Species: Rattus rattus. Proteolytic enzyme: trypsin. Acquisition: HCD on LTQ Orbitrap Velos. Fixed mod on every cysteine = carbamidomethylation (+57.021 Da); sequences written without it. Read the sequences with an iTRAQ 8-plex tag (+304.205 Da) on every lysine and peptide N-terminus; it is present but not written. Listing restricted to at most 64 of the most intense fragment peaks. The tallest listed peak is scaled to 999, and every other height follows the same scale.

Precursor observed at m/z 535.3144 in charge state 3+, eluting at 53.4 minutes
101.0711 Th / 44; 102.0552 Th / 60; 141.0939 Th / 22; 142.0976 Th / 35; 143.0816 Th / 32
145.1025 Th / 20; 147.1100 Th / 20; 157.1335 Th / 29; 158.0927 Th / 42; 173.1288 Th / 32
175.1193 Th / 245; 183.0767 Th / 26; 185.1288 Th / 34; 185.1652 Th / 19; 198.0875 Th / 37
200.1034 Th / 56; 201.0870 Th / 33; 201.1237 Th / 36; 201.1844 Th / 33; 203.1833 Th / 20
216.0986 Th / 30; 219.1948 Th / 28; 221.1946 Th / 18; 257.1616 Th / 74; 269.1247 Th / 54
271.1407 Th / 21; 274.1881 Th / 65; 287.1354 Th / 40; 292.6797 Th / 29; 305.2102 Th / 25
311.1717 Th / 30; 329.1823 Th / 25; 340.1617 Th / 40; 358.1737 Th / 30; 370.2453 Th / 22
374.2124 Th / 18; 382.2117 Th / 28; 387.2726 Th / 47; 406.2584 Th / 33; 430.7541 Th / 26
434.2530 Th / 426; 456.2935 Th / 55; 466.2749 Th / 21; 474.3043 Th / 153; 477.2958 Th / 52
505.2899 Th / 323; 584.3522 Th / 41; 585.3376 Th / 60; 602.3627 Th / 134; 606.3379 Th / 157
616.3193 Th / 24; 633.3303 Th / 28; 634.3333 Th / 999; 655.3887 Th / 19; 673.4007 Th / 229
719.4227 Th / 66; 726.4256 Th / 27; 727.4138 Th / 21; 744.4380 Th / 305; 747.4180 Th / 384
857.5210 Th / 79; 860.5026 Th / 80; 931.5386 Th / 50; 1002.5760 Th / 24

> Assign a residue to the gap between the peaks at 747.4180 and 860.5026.
Here the gap is 113.0846, a match for leucine or isoleucine (L/I) with its residue mass of 113.0841.

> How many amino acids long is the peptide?
Residue count: 12.

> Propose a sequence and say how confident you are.
EAELLAAQSLVR, 99%

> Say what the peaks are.
101.0711  immonium Q
102.0552  immonium E
143.0816  internal-AA
157.1335  internal-LA-CO
158.0927  y1-NH3
173.1288  internal-SL-CO
175.1193  y1
183.0767  internal-AE-H2O
185.1288  internal-LA
198.0875  internal-QS-H2O
200.1034  internal-AQ
201.0870  internal-AE
201.1237  internal-SL
216.0986  internal-QS
257.1616  y2-NH3
269.1247  internal-AQS-H2O
271.1407  internal-AAQ
274.1881  y2
287.1354  internal-AQS
292.6797  y5-H2O^2
305.2102  whole tag
311.1717  internal-QSL-H2O
329.1823  internal-QSL
358.1737  internal-AAQS
370.2453  y3-NH3
387.2726  y3
406.2584  a1
434.2530  b1
456.2935  y4-H2O
474.3043  y4
477.2958  a2
505.2899  b2
584.3522  y5-H2O
585.3376  y5-NH3
602.3627  y5
606.3379  a3
616.3193  b3-H2O
634.3333  b3
655.3887  y6-H2O
673.4007  y6
719.4227  a4
726.4256  y7-H2O
727.4138  y7-NH3
744.4380  y7
747.4180  b4
857.5210  y8
860.5026  b5
931.5386  b6
1002.5760  b7

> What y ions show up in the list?
y1, y2, y3, y4, y5, y6, y7 and y8.